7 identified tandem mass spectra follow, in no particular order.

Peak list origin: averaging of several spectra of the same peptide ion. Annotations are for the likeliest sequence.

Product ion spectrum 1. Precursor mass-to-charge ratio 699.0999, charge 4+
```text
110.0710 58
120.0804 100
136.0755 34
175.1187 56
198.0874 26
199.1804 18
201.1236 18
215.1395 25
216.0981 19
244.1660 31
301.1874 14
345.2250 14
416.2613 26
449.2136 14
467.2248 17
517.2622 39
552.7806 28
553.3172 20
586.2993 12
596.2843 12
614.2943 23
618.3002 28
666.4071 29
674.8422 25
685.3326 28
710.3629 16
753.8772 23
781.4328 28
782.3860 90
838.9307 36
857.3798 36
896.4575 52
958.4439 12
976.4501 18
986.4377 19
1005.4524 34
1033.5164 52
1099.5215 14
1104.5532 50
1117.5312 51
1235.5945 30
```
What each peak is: 175.1187: y1 +R | 345.2250: y3 +AV | 416.2613: y4 +A | 553.3172: y5 +H | 666.4071: y6 +L | 781.4328: y7 +D | 896.4575: y8 +D | 1033.5164: y9 +H | 517.2622: y9²⁺ | 1104.5532: y10 +A | 552.7806: y10²⁺ | 1235.5945: y11 +M | 618.3002: y11²⁺ | 674.8422: y12²⁺ +L | 710.3629: y13²⁺ +A | 753.8772: y14²⁺ +S | 782.3860: y15²⁺ +G | 838.9307: y16²⁺ +I | 467.2248: b4 | 614.2943: b5 +F | 685.3326: b6 +A | 857.3798: b8 +N(deam)G | 1117.5312: b10 +FL | 449.2136: b4-H2O | 596.2843: b5-H2O | 986.4377: b9-H2O | 1099.5215: b10-H2O | 215.1395: a2 | 586.2993: a5 | 198.0874: int. GSA-H2O | 201.1236: int. LS | 216.0981: int. GSA | 110.0710: imm. H | 120.0804: imm. F
Match: ELSHFAN(deam)GFLIGSALMAHDDLHAAVR, very high
Chemical formula: C124H189N35O37S
Explained intensity: 87%
Protein: Tryptophan biosynthesis protein TrpCF (trpC, P00909)

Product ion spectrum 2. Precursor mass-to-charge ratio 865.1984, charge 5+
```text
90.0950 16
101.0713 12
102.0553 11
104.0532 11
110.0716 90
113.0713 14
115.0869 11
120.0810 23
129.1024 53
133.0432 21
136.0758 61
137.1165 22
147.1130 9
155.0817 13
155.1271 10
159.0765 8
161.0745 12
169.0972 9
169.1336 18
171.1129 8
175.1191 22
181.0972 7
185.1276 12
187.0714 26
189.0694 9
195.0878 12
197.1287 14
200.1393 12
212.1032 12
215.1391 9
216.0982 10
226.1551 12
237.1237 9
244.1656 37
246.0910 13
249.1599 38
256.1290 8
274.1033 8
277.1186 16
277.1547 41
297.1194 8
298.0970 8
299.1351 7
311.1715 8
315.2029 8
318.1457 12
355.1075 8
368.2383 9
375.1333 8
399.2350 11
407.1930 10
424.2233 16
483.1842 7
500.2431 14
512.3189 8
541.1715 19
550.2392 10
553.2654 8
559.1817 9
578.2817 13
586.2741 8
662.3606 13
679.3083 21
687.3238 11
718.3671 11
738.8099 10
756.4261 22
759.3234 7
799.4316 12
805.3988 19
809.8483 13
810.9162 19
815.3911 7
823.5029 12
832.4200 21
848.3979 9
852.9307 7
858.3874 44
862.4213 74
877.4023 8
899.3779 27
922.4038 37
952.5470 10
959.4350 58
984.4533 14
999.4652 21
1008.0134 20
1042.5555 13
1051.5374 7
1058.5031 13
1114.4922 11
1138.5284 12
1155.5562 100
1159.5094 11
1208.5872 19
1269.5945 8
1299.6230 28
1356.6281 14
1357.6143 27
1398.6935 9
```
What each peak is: 175.1191: y1 +R | 718.3671: y6 | 805.3988: y7 +S | 862.4213: y8 +G | 500.2431: y9²⁺ +H | 1159.5094: y10 +C(cam) | 1357.6143: y12 +PT | 679.3083: y12²⁺ | 759.3234: y13²⁺ +C(cam) | 809.8483: y14²⁺ +T | 922.4038: y16²⁺ +PQ | 399.2350: b3 +EIR | 512.3189: b4 +I | 823.5029: b7 +PTL | 952.5470: b8 +E | 1299.6230: b11 +ECD | 1398.6935: b12 +V | 848.3979: b14²⁺ +C(cam)H | 984.4533: b18²⁺ | 102.0553: a1 | 215.1391: a2 | 216.0982: int. SGA | 256.1290: int. PGT | 375.1333: int. DVC(cam) | 101.0713: imm. Q | 104.0532: imm. M | 110.0716: imm. H | 133.0432: imm. C(cam)
Match: EIRIPTLEECDVC(cam)HGSGAKPGTQPQTC(cam)PTC(cam)HGSGQVQMR, high
Chemical formula: C175H285N57O61S5
Explained intensity: 30%
Protein: Chaperone protein DnaJ (dnaJ, P08622)

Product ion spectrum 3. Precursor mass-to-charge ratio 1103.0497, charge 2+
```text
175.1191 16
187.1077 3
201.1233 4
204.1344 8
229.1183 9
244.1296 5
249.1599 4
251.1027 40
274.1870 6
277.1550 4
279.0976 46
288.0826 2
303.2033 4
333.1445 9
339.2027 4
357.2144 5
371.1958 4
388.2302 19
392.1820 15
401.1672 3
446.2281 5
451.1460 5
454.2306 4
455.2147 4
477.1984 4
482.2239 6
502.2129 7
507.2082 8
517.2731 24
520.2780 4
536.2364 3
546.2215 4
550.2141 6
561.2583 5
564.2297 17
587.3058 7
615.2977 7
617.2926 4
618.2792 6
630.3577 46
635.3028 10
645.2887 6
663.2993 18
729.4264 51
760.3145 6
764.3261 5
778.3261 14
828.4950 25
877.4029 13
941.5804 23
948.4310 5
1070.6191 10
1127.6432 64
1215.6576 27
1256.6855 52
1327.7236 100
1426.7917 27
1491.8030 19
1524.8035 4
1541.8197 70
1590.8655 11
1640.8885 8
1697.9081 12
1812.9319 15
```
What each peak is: 175.1191: y1 +R | 274.1870: y2 +V | 279.0976: b2 +DY | 392.1820: b3 +L | 507.2082: b4 +D | 564.2297: b5 +G | 663.2993: b6 +V | 778.3261: b7 +D | 948.4310: b9 +VA | 1524.8035: y14-H2O | 546.2215: b5-H2O | 645.2887: b6-H2O | 760.3145: b7-H2O | 251.1027: a2 | 536.2364: a5 | 635.3028: a6 | 371.1958: int. GVDV
Match: DYLDGVDVAEGELVVLEN(deam)VR, very high
Chemical formula: C96H153N23O36
Explained intensity: 23%
Protein: Phosphoglycerate kinase (pgk, P0A799)

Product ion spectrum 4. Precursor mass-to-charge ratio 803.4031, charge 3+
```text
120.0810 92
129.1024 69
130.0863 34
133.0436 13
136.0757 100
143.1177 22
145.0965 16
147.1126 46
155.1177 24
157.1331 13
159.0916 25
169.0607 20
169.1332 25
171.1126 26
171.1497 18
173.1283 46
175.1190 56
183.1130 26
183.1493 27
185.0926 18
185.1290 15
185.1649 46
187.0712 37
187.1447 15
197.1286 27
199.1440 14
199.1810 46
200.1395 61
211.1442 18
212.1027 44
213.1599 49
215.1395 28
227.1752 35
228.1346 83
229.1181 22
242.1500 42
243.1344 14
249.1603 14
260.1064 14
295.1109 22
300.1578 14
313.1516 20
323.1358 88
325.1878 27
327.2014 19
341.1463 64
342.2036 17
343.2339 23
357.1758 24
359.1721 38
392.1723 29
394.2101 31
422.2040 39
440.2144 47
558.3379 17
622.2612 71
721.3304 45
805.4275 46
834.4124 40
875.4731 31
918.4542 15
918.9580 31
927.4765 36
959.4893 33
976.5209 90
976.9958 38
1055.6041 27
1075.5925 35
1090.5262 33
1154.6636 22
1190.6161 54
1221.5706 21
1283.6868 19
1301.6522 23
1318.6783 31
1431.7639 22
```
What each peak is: 147.1126: y1 +K | 343.2339: y3 +PV | 875.4731: y8 | 976.5209: y9 +T | 1075.5925: y10 +V | 1190.6161: y11 +D | 1318.6783: y12 +Q | 1431.7639: y13 +L | 169.0607: b2 +E(pyro)G | 341.1463: b4 +AT | 440.2144: b5 +V | 1090.5262: b10 | 129.1024: y1-H2O | 130.0863: y1-NH3 | 394.2101: y7-NH3²⁺ | 959.4893: y9-NH3 | 1301.6522: y12-NH3 | 323.1358: b4-H2O | 422.2040: b5-H2O | 212.1027: a3 | 313.1516: a4 | 327.2014: int. VVQ | 357.1758: int. LQD | 136.0757: imm. Y
Match: E(pyro)GATVVQM(ox)YLQDVTASMSRPVK, very high
Chemical formula: C103H170N28O34S2
Explained intensity: 39%
Protein: Periplasmic beta-glucosidase (bglX, P33363)

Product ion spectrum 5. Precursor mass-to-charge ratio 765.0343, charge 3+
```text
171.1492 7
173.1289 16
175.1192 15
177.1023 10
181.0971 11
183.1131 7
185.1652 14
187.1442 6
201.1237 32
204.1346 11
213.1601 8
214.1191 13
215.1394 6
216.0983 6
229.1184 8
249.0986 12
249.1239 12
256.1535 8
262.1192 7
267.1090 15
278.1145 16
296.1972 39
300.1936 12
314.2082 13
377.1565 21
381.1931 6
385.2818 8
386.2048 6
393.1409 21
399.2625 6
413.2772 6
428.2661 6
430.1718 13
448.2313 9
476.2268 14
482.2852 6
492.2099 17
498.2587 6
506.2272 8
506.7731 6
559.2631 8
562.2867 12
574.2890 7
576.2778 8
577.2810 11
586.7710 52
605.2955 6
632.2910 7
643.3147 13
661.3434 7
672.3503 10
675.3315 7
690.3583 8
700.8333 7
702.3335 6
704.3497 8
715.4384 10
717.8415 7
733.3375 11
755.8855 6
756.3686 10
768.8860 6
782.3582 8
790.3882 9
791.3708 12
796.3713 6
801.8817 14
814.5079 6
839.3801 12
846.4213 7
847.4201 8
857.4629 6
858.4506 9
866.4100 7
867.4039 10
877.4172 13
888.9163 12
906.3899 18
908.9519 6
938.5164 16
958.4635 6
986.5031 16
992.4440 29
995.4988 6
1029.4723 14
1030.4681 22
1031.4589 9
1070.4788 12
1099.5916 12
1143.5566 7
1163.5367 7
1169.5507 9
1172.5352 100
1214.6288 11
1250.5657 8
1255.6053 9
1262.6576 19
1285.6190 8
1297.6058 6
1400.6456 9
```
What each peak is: 204.1346: y2 +GK | 377.1565: b3 +E(pyro)QH | 476.2268: b4 +V | 577.2810: b5 +T | 690.3583: b6 +I | 858.4506: b8 +PA | 995.4988: b9 +H | 498.2587: b9²⁺ | 562.2867: b10²⁺ +Q | 559.2631: b5-H2O | 672.3503: b6-H2O | 448.2313: a4
Match: E(pyro)QHVTIPAHQVN(deam)AEFFEEGK, high
Chemical formula: C103H149N27O33
Explained intensity: 11%
Protein: Glutamine synthetase (glnA, P0A9C5)

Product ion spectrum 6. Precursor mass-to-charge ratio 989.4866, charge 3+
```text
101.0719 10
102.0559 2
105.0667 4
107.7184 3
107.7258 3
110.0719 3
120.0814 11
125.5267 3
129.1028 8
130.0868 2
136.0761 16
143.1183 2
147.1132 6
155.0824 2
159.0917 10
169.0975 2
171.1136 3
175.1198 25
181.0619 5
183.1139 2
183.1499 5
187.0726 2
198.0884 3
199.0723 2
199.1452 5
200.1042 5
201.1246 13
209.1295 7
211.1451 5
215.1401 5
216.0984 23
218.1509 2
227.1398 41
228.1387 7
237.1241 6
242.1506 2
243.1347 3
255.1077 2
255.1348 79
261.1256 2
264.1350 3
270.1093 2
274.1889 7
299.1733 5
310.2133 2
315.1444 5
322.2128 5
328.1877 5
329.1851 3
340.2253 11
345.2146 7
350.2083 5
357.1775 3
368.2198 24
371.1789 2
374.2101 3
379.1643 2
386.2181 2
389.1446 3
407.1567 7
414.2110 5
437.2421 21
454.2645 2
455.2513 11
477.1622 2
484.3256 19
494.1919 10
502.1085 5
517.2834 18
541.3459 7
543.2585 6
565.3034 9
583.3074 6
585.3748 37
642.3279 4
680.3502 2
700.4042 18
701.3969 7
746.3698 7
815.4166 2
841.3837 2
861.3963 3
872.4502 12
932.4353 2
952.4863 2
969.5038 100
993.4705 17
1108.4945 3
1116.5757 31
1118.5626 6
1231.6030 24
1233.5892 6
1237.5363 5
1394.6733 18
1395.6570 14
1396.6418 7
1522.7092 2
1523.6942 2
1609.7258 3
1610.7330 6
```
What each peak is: 175.1198: y1 +R | 274.1889: y2 +V | 484.3256: y4 +PI | 585.3748: y5 +T | 700.4042: y6 +D | 815.4166: y7 +D | 872.4502: y8 +G | 969.5038: y9 +P | 1116.5757: y10 +F | 1231.6030: y11 +D | 1394.6733: y12 +Y | 1522.7092: y13 +Q | 243.1347: b2 +EL | 952.4863: y9-NH3 | 102.0559: a1 | 215.1401: a2 | 270.1093: int. PGD | 310.2133: int. PIV | 329.1851: int. LSQ | 379.1643: int. SQY | 407.1567: int. QYD | 494.1919: int. SQYD | 101.0719: imm. Q | 120.0814: imm. F | 136.0761: imm. Y | 701.3969: y6 iso1 | 1395.6570: y12 iso1 | 1396.6418: y12 iso2 | 1523.6942: y13 iso1
Match: ELVEM(ox)EVRELLSQYDFPGDDTPIVR, very high
Chemical formula: C130H204N32O45S
Explained intensity: 44%

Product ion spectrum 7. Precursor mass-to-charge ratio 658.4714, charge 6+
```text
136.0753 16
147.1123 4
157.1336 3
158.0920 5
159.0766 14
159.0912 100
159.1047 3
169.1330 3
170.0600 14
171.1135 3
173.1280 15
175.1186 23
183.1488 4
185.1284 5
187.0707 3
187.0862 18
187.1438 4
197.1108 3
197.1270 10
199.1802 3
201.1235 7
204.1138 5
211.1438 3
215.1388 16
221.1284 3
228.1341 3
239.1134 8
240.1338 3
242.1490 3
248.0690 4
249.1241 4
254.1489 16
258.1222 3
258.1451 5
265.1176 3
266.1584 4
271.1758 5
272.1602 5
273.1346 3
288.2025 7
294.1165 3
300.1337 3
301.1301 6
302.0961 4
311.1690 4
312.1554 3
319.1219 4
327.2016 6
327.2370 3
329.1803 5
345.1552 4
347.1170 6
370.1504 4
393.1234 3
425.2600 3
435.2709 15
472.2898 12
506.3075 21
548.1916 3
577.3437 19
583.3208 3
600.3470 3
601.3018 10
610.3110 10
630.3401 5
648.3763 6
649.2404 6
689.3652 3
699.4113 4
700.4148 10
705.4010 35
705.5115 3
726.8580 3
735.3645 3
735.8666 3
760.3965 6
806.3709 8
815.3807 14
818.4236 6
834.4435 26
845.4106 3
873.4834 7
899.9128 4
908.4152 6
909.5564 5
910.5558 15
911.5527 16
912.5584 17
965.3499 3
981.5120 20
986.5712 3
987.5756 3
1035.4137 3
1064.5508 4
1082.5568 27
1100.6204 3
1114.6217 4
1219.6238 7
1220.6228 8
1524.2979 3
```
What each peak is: 175.1186: y1 +R | 288.2025: y2 +L | 435.2709: y3 +F | 506.3075: y4 +A | 577.3437: y5 +A | 648.3763: y6 +A | 705.4010: y7 +G | 834.4435: y8 +E | 981.5120: y9 +F | 1082.5568: y10 +T | 1219.6238: y11 +H | 610.3110: y11²⁺ | 735.3645: y13²⁺ +SY | 815.3807: y14²⁺ +C(cam) | 908.4152: y15²⁺ +W | 158.0920: y1-NH3 | 271.1758: y2-NH3 | 1064.5508: y10-H2O | 601.3018: y11-H2O²⁺ | 806.3709: y14-H2O²⁺ | 899.9128: y15-NH3²⁺ | 159.0766: int. SA | 173.1280: int. SL-CO | 187.0707: int. EG | 201.1235: int. SL | 221.1284: int. TF-CO | 239.1134: int. HT | 248.0690: int. C(cam)S | 249.1241: int. TF | 258.1222: int. AW | 273.1346: int. YH-CO | 301.1301: int. YH | 319.1219: int. WC(cam)-CO | 345.1552: int. SAW | 347.1170: int. WC(cam) | 548.1916: int. C(cam)SYH | 136.0753: imm. Y | 159.0912: imm. W | 735.8666: y13²⁺ iso1 | 1220.6228: y11 iso1
Match: EQMN(deam)LELYSSLLYQQMSAWC(cam)SYHTFEGAAAFLR, high
Chemical formula: C177H257N43O54S3
Explained intensity: 60%
Protein: Bacterial non-heme ferritin (ftnA, P0A998)

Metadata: Species of origin: Escherichia coli. Fragmented using HCD.